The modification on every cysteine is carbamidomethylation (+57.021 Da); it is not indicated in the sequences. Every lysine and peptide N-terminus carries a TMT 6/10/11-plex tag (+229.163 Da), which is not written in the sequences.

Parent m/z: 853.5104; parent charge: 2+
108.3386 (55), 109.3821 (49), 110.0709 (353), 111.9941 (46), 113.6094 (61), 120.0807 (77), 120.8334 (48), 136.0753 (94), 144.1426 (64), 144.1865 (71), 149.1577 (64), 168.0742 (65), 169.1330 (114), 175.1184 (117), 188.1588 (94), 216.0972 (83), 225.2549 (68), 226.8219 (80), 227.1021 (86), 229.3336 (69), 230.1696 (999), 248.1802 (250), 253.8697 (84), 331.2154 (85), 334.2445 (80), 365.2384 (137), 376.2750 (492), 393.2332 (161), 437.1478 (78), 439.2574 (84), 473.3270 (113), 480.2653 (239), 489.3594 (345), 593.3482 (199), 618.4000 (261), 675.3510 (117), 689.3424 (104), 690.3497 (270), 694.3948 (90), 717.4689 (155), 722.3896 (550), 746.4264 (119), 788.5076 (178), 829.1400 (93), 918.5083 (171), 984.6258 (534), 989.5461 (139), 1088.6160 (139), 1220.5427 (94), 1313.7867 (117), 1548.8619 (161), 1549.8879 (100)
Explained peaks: 376.2750 [y1], 489.3594 [y2], 618.4000 [y3], 717.4689 [y4], 788.5076 [y5], 984.6258 [y7], 1313.7867 [y10], 393.2332 [b1], 480.2653 [b2], 593.3482 [b3], 722.3896 [b4], 918.5083 [b6], 989.5461 [b7], 1088.6160 [b8], 365.2384 [a1], 694.3948 [a4], 227.1021 [internal-EP], 439.2574 [internal-LEPV], 136.0753 [Imm-Y], 230.1696 [tag ion]
Likeliest peptide: YSLEPVAVELK
Posterior probability: 0.99
Modifications: only the fixed ones | Molecular formula: C74[13C]8H134N14[15N]2O22 | Monoisotopic mass: 1705.0068 Da | Precursor error: -0.3 ppm | Intensity explained: 61% | Bond coverage: 9 of 10 | Source protein: Phosphoglycerate kinase (PGK1, A0ABI7VS88) | Location: 76-86 | Order not fixed by the main ion series: P5-V6

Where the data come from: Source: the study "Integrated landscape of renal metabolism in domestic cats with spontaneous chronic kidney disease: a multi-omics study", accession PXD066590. The sample material stems from Felis catus. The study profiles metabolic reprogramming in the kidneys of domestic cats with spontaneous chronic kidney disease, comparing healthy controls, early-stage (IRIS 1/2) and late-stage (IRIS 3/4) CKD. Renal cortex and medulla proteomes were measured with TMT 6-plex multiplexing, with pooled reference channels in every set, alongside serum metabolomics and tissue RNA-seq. The sample: material: kidney cortex. The proteins were cleaved with trypsin. Source instrument: Orbitrap Fusion Lumos.